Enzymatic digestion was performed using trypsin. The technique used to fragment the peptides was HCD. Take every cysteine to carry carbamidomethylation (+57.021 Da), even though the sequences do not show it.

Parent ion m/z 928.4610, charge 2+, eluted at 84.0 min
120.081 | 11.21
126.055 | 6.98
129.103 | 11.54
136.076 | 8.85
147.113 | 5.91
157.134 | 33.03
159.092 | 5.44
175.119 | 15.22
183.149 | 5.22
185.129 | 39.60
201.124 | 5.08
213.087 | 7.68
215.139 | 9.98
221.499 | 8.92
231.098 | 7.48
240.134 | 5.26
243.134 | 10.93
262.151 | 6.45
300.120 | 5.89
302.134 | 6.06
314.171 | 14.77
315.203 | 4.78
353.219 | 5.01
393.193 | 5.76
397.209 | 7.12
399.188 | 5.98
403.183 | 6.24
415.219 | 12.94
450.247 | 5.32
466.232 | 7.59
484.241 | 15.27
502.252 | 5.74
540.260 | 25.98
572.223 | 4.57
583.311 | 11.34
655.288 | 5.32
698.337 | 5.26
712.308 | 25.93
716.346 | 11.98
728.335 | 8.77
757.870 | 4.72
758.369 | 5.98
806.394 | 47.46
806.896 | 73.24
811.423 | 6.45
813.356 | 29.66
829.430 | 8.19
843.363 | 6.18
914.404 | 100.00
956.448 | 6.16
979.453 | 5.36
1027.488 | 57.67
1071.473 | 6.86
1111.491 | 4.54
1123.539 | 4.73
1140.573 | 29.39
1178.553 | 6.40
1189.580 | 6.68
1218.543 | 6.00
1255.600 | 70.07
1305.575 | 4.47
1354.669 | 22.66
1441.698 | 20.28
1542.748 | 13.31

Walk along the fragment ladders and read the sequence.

Taking the precursor at m/z 928.4610 with its charge of 2+, we get a neutral mass of 1854.907 Da.

The y-ion series, read from the C-terminus, with a start of 19.018 (water plus a proton):
y1 175.119: +156.101 = R
y2 262.151: +87.032 = S
y3 393.193: +131.042 = M
y4 540.260: +147.067 = F
y5 655.288: +115.028 = D
y6 712.308: +57.020 = G
y7 813.356: +101.048 = T
y8 914.404: +101.048 = T
y9 1027.488: +113.084 = L/I
y10 1140.573: +113.085 = L/I
y11 1255.600: +115.027 = D
y12 1354.669: +99.069 = V
y13 1441.698: +87.029 = S
y14 1542.748: +101.050 = T
Beyond the last y ion, up to the whole peptide (MH+): 313.17 = an unread stretch

Starting from a proton (1.007), the b series reads from the N-terminus:
b2 185.129: +184.122 = tentatively A + L/I, order unknown
b3 314.171: +129.042 = E
b4 415.219: +101.048 = T
b5 502.252: +87.033 = S
b7 716.346: +214.094 = tentatively D + V, order unknown
b8 829.430: +113.084 = L/I

Reading, N- to C-terminus: [184.122 Da]ETSVDLLTTGDFMSR (unresolved stretches are given as masses). Leu and Ile weigh the same, so both are written L.

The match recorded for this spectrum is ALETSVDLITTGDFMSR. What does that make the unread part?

184.122 Da is AL, whose residues add up to 184.121.
Total: 1854.903 Da calculated, 1854.907 Da from the precursor.

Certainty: high
Ions assigned: 914.404 -> y_8, 1255.600 -> y_11, 1027.488 -> y_9, 185.129 -> b_2, 157.134 -> a_2, 813.356 -> y_7, 1140.573 -> y_10, 540.260 -> y_4, 712.308 -> y_6, 1354.669 -> y_12, 1441.698 -> y_13, 484.241 -> b_5-H2O, 175.119 -> y_1, 314.171 -> b_3, 1542.748 -> y_14, 415.219 -> b_4, 716.346 -> b_7, 583.311 -> b_6-H2O, 120.081 -> imm. F, 243.134 -> int. LE, 215.139 -> int. IT, 829.430 -> b_8, 213.087 -> int. ET-H2O, 231.098 -> int. ET, 397.209 -> b_4-H2O, 262.151 -> y_2, 811.423 -> b_8-H2O, 403.183 -> int. TSVD, 302.134 -> int. SVD, 393.193 -> y_3, 502.252 -> b_5, 655.288 -> y_5, 698.337 -> b_7-H2O, 1123.539 -> y_10-NH3